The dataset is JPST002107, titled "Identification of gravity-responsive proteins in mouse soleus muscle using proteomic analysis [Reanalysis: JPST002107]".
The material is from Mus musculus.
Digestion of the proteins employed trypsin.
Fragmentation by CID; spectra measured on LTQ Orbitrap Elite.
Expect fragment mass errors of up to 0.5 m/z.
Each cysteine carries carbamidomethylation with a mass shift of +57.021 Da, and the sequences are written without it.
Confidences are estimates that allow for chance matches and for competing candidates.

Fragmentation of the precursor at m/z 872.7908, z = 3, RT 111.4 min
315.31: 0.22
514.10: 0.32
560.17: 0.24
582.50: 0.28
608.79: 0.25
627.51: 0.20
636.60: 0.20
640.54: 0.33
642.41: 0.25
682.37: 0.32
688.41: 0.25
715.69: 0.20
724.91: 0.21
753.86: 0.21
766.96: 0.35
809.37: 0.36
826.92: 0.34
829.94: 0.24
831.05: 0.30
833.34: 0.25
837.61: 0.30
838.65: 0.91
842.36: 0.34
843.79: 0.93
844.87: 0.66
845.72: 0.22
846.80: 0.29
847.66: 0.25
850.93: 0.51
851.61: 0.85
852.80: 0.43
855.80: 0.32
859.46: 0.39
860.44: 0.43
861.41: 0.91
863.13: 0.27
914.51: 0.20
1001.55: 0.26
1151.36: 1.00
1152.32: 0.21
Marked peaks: none
Interpretation: no reliable match